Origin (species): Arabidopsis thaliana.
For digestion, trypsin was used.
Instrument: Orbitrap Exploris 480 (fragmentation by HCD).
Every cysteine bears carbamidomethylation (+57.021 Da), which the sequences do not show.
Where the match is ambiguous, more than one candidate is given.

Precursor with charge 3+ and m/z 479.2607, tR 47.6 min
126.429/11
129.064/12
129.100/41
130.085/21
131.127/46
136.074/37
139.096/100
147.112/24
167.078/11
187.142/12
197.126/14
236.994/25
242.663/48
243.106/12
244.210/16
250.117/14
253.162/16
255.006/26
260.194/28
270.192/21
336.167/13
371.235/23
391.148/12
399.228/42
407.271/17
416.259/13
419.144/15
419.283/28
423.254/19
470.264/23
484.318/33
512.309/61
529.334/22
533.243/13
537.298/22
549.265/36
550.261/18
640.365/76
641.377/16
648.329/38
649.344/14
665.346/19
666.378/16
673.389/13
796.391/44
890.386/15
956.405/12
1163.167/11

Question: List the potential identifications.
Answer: LREIQMQNYLK - near certain

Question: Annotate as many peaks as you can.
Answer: 129.10 [y1-H2O], 130.09 [y1-NH3], 136.07 [Y immonium], 147.11 [y1], 253.16 [b2-NH3], 260.19 [y2], 270.19 [b2], 371.24 [a3], 399.23 [b3], 423.25 [y3], 484.32 [a4], 512.31 [b4], 537.30 [y4], 640.37 [b5], 648.33 [y5-NH3], 665.35 [y5], 796.39 [y6]

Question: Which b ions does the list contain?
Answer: b2, b3, b4 and b5.

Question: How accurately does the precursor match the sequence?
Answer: That is an error of -3.5 ppm, since the calculated m/z is 479.2624.

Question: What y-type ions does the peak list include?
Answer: y1, y2, y3, y4, y5 and y6.

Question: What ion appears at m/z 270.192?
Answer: m/z 270.192 = b2; the first 2 residues (LR), charge 1+.